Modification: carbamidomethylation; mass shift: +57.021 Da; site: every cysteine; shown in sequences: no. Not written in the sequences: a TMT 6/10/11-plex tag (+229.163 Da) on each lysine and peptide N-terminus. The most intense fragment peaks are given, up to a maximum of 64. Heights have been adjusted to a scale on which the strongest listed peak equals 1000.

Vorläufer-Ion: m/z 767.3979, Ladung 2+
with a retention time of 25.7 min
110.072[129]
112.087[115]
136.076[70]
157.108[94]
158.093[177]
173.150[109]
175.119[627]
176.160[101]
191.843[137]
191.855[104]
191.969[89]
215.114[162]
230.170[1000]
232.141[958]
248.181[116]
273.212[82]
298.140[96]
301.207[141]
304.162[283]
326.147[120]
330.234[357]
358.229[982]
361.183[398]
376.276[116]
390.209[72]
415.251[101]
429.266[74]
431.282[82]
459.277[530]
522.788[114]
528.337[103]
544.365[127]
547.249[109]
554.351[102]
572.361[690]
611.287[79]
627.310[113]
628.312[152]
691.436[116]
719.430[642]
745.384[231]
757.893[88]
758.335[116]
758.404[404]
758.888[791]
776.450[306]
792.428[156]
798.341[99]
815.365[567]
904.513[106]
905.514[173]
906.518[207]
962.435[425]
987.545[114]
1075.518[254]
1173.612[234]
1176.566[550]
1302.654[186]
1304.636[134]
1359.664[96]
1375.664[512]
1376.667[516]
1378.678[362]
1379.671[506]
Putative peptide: QTLFGPNGEEGR (confidence 99%)
Modified residues: only the fixed ones; Elemental formula: C63[13C]4H105N18[15N]O22; Error: +1.7 ppm; Intensity explained: 65%; Bonds covered: 9 of 11; Taxon: Oceanidesulfovibrio marinus; Neutral mass: 1532.781 Da; Stretches of unproven order: P6-N7, G8-E9
Annotation: y1 = 175.12, y2 = 232.14, y3 = 361.18, y5 = 547.25, y8 = 815.37, y9 = 962.44, y10 = 1075.52, y11 = 1176.57, b1 = 358.23, b2 = 459.28, b3 = 572.36, b4 = 719.43, b5 = 776.45, b7 = 987.55, b9 = 1173.61, b10 = 1302.65, b11 = 1359.66, y1-H2O = 157.11, y1-NH3 = 158.09, y2-NH3 = 215.11, y8-NH3 = 798.34, b3-H2O = 554.35, a1 = 330.23, a2 = 431.28, a3 = 544.37, a4 = 691.44, precursor-NH3^2 = 758.89, GPNG internal = 326.15, imm. R-NH3 = 112.09, intact tag = 230.17

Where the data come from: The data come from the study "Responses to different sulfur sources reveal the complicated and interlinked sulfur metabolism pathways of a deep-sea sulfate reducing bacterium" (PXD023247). The biological material was derived from Oceanidesulfovibrio marinus. The sample: run type: fraction series; strain: CS1; material: cells. Peptides were produced with trypsin as the protease. These are HCD spectra acquired on Q Exactive Plus.